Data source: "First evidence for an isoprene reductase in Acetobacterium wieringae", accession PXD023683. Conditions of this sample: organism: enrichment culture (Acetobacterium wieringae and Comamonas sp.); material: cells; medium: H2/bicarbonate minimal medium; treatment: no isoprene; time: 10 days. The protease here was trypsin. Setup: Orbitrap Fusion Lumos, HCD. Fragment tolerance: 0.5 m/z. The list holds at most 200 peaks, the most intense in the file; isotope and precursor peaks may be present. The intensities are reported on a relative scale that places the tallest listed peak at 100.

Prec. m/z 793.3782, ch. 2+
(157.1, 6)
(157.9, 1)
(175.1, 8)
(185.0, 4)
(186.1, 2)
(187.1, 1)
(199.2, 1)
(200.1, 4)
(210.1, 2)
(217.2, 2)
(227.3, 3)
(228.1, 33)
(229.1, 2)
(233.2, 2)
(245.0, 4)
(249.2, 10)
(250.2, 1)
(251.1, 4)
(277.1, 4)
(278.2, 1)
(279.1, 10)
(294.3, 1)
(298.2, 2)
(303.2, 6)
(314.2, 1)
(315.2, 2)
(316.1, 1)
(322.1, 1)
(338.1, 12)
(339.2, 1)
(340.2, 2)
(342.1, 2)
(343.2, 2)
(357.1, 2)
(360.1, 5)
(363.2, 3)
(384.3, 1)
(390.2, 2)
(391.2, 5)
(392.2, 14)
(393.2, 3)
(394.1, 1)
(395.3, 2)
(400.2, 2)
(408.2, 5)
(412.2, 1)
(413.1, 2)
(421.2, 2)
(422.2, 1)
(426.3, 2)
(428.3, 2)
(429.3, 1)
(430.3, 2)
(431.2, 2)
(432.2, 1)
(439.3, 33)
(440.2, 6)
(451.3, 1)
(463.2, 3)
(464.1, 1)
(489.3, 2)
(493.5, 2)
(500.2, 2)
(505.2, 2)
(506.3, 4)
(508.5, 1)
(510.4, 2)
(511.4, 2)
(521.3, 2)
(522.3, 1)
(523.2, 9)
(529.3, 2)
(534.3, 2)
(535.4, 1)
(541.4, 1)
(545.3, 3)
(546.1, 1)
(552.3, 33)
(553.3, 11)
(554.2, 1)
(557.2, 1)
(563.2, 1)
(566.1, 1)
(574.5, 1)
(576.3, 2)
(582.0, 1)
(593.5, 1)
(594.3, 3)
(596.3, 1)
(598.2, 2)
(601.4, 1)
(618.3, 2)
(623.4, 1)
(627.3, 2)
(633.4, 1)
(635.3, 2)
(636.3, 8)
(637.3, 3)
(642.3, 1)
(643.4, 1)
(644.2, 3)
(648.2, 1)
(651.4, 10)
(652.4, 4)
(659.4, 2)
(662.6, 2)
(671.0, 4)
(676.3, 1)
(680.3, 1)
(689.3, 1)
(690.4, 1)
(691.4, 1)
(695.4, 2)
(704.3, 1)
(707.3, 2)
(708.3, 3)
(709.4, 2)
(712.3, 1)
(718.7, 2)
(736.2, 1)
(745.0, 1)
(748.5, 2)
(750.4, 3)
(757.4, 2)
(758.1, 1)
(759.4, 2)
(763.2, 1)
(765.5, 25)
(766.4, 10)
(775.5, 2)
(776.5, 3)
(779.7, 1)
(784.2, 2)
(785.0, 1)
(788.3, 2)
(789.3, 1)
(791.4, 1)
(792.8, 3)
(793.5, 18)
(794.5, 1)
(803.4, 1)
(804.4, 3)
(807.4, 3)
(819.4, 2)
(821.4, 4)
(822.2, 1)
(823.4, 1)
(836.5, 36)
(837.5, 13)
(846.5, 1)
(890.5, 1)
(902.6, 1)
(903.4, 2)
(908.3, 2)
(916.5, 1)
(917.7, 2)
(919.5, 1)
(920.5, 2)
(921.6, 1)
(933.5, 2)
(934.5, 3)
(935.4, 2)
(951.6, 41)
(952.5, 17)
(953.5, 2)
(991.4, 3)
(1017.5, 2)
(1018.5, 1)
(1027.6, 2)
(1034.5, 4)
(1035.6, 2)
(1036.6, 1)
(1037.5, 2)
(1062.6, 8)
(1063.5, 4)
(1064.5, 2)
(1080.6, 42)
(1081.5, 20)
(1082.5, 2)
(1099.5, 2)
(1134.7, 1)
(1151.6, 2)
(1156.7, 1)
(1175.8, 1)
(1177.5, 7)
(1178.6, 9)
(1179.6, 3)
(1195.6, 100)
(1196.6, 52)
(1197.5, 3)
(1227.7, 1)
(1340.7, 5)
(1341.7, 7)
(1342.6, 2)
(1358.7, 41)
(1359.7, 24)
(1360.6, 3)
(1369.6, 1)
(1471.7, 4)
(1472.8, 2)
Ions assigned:
- 175.1: y1 +R
- 338.1: y2 +Y
- 439.3: y3 +T
- 552.3: y4 +L
- 651.4: y5 +V
- 765.5: y6 +N
- 836.5: y7 +A
- 951.6: y8 +D
- 1080.6: y9 +E
- 1195.6: y10 +D
- 1358.7: y11 +Y
- 1471.7: y12 +L
- 228.1: b2 +[+43.0058]-AL
- 391.2: b3 +Y
- 506.3: b4 +D
- 750.4: b6 +ED
- 821.4: b7 +A
- 1034.5: b9 +NV
- 157.1: y1-H2O
- 534.3: y4-H2O
- 933.5: y8-H2O
- 934.5: y8-NH3
- 1062.6: y9-H2O
- 1177.5: y10-H2O
- 1178.6: y10-NH3
- 1340.7: y11-H2O
- 1341.7: y11-NH3
- 210.1: b2-H2O
- 1017.5: b9-NH3
- 200.1: a2
- 363.2: a3
- 440.2: y3 isotope
- 553.3: y4 isotope
- 652.4: y5 isotope
- 766.4: y6 isotope
- 822.2: b7 isotope
- 837.5: y7 isotope
- 952.5: y8 isotope
- 1018.5: b9-NH3 isotope
- 1035.6: b9 isotope
- 1081.5: y9 isotope
- 1179.6: y10-NH3 isotope
- 1196.6: y10 isotope
- 1342.6: y11-NH3 isotope
- 1359.7: y11 isotope
- 1472.8: y12 isotope
Proposed sequence: [+43.0058]-ALYDEDANVLTYR
Estimated confidence: moderate, 70%
Not ruled out: n/a
Measured neutral mass: 1584.742 Da